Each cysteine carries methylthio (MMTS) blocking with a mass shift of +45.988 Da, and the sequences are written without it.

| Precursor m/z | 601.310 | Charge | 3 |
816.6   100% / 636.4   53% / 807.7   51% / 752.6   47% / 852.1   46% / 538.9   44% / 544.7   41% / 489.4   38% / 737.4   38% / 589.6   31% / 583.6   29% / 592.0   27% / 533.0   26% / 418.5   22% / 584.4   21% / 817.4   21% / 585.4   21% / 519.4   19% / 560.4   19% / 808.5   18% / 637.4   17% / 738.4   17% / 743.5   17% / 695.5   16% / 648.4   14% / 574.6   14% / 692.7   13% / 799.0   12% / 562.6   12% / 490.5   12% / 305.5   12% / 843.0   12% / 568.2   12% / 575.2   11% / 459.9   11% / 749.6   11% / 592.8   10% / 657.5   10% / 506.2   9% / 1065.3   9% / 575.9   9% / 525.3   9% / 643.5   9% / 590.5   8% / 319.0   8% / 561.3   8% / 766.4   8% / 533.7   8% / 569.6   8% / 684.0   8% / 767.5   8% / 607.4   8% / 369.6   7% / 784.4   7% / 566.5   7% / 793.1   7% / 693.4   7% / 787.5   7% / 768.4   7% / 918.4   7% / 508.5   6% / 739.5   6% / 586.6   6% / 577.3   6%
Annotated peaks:
* 305.5 = y3 +SAK
* 418.5 = y4 +I
* 489.4 = y5 +A
* 636.4 = y6 +F
* 319.0 = y6(2+)
* 737.4 = y7 +T
* 695.5 = y12(2+)
* 752.6 = y13(2+) +N
* 816.6 = y14(2+) +Q
* 544.7 = y14(3+)
* 852.1 = y15(2+) +A
* 560.4 = b5
* 918.4 = b8 +KDD
* 459.9 = b8(2+)
* 657.5 = b11(2+) +FTF
* 749.6 = b13(2+) +AI
* 793.1 = b14(2+) +S
* 648.4 = b11-18(2+)
* 684.0 = b12-18(2+)
* 490.5 = y5 iso1
* 561.3 = b5 iso1
* 637.4 = y6 iso1
* 738.4 = y7 iso1
Putative peptide: VAQNFKDDFTFAISAK (very high, 99%)
Molecular formula: C83H124N20O25; Intensity explained: 49%; Backbone bonds with an ion: 12 of 15; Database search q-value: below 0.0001; From protein: Protein disulfide-isomerase (BEMITA_LOCUS10188, A0A9P0F4F9); Location: 278-293; Protein's organism: Bemisia tabaci; Measured neutral mass: 1800.908 Da

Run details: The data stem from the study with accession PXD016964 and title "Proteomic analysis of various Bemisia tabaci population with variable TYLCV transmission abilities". Species sampled: Bemisia tabaci. The sample: material: whole adult insects; medium: cotton seedlings. Digestion: trypsin. The instrument was LTQ Orbitrap Velos. Fragment m/z values are accurate only to about 0.5.